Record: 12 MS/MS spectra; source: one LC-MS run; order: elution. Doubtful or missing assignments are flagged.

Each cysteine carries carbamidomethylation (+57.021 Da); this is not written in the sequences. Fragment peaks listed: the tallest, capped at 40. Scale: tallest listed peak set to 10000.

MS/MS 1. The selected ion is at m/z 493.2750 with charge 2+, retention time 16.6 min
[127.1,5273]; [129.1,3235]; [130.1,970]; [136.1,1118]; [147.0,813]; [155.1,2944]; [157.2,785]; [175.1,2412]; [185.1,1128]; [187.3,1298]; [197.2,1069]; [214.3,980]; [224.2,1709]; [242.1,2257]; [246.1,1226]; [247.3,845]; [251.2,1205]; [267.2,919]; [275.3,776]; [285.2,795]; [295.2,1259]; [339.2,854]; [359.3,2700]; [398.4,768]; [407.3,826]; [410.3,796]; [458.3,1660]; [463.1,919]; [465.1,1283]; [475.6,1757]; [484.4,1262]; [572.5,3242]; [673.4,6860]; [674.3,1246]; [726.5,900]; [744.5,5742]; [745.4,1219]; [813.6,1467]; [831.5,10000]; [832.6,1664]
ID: unknown

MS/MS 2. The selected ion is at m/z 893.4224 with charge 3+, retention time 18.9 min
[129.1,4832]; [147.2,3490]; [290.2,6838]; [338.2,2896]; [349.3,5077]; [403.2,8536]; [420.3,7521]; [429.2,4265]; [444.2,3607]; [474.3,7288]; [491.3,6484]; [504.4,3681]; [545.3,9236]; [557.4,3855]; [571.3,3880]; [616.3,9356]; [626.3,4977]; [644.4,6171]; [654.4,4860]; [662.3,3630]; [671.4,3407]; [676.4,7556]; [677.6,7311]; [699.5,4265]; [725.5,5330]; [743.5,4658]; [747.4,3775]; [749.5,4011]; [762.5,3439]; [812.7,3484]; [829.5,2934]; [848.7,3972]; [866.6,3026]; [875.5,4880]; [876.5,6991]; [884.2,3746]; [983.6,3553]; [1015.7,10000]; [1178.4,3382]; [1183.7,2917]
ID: no confident match

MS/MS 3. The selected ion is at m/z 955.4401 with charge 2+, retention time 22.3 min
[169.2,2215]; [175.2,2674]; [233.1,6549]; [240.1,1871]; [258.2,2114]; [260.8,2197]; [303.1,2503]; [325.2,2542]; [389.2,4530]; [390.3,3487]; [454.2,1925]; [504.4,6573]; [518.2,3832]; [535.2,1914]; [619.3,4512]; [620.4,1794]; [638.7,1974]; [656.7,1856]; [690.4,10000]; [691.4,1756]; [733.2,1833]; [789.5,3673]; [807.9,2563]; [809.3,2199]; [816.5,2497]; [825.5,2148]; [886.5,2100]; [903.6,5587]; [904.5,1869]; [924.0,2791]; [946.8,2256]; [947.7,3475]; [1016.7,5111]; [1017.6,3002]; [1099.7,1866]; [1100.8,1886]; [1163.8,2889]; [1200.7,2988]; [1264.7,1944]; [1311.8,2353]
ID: no confident match

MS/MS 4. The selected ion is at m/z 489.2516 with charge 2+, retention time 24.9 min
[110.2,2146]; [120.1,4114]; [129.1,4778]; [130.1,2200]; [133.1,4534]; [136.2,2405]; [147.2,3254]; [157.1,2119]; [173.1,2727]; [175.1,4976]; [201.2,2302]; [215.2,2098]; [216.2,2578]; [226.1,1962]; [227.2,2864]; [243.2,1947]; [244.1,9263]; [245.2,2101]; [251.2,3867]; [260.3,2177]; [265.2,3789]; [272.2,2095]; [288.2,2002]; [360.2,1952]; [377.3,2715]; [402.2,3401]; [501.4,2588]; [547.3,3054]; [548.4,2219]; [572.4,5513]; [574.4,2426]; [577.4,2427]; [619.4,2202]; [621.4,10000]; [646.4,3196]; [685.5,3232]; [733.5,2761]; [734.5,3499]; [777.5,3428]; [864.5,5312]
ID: ISMVGDDLK, almost certain, 98%
Annotation: 864.5 y8, 129.1 y1-H2O, 777.5 y7, 147.2 y1, 646.4 y6, 547.3 y5, 173.1 a2, 201.2 b2, 260.3 y2, 243.2 y2-NH3

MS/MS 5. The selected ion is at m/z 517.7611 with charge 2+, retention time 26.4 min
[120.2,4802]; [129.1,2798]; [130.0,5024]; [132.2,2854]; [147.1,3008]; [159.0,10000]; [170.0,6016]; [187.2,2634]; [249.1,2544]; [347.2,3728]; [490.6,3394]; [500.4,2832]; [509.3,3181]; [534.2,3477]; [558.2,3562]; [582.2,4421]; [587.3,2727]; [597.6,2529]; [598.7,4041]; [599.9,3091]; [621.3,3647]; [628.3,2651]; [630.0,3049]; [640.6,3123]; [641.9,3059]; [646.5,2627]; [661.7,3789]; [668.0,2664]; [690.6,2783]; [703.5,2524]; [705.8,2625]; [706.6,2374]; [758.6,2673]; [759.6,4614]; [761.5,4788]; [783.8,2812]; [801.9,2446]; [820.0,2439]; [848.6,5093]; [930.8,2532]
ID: none found

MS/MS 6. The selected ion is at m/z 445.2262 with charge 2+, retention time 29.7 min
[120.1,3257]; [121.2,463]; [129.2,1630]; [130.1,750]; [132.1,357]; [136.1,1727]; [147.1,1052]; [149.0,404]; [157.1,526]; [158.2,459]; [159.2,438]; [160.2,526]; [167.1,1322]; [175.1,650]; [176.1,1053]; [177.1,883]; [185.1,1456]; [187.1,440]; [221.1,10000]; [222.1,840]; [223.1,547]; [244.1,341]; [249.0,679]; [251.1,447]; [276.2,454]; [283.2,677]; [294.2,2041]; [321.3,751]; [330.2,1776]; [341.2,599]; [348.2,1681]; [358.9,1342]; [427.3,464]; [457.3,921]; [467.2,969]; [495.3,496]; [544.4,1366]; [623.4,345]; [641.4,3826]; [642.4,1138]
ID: TFPSYFK, highly likely, 95%
Annotation: 221.1 a2, 641.4 y5, 120.1 imm(F), 294.2 y2, 136.1 imm(Y), 129.2 y1-H2O, 544.4 y4, 642.4 y5 iso1, 147.1 y1, 457.3 y3, 321.3 y5++, 249.0 b2, 276.2 y2-H2O, 623.4 y5-H2O

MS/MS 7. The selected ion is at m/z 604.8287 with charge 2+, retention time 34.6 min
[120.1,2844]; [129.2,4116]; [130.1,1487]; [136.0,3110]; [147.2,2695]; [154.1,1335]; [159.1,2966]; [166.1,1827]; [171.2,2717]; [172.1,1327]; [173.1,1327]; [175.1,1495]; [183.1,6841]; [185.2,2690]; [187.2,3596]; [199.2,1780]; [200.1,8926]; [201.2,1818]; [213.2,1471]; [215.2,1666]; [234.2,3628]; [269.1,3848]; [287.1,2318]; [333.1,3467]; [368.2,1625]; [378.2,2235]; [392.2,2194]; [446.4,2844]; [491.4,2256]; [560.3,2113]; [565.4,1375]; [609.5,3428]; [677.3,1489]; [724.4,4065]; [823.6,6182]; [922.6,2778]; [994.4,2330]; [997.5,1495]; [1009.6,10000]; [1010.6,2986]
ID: no confident match

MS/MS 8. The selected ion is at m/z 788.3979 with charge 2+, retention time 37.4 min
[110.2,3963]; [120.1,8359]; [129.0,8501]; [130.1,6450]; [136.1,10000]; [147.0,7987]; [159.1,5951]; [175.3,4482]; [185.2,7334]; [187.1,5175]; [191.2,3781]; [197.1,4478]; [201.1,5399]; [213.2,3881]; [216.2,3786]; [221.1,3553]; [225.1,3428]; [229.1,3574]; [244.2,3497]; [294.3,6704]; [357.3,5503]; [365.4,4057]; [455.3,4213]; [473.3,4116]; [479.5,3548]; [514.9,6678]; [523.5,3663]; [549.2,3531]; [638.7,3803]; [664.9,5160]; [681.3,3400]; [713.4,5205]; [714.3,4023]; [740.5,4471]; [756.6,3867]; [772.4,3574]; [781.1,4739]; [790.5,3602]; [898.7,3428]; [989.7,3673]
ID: no reliable match

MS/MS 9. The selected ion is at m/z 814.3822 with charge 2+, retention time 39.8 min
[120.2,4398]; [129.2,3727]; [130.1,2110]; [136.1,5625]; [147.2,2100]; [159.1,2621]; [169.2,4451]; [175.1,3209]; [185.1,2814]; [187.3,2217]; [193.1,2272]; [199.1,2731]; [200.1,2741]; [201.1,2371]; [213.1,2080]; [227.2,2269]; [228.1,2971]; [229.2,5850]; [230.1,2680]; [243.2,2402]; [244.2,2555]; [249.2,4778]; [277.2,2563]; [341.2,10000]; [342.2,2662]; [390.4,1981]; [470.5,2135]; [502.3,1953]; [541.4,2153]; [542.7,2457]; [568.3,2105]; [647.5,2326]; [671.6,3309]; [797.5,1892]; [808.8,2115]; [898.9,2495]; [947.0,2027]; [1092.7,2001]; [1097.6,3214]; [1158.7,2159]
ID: NNIQCSFEFFPPK, highly likely, 90%
Annotation: 341.2 y3, 229.2 b2, 120.2 imm(F), 129.2 y1-H2O, 244.2 y2, 227.2 y2-NH3, 1158.7 y9, 470.5 b4 or y4-H2O, 147.2 y1

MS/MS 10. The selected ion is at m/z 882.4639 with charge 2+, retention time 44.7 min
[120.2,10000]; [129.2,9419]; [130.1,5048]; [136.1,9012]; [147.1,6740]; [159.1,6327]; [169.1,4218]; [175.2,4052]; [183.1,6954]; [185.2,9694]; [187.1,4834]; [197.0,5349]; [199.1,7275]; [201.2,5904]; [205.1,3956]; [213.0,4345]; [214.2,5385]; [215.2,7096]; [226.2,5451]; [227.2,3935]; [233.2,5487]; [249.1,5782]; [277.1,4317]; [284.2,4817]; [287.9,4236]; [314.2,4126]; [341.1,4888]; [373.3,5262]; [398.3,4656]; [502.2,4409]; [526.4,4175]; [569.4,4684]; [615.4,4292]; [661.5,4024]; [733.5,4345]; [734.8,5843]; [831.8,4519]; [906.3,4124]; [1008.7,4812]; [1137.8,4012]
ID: no peptide assigned

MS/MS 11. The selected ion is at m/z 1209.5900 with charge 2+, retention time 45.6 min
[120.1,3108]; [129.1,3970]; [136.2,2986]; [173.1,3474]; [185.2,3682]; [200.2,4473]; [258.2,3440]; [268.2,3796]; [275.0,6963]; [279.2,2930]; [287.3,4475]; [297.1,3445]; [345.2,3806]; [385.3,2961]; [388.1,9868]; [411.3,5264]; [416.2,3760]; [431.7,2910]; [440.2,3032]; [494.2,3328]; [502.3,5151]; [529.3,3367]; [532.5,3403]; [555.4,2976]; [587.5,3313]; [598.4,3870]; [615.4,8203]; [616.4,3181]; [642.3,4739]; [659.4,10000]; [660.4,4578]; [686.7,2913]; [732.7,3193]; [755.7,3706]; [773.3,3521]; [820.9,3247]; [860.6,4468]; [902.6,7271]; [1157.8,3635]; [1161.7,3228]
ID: not identified

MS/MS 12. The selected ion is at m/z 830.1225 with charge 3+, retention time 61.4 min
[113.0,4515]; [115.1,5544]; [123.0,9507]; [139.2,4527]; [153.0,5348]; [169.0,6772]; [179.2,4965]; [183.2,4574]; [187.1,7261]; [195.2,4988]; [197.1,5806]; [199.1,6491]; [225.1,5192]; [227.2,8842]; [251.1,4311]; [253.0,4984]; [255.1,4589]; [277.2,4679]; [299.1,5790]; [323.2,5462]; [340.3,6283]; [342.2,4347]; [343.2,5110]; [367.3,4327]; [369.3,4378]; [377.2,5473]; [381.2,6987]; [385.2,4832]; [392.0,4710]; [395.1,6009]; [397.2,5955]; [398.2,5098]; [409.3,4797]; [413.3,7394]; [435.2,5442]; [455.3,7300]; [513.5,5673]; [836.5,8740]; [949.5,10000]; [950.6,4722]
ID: no confident match

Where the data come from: Organism: Buchnera aphidicola str. APS (Acyrthosiphon pisum). The sample: strain: APS (symbiont of Acyrthosiphon pisum); material: Buchnera cells isolated from pea aphids; host: Acyrthosiphon pisum line LSR1, 4th instar. Proteins were subjected to digestion with trypsin. Run on Orbitrap Fusion. Fragments were measured at unit resolution, so match them within 0.5 m/z.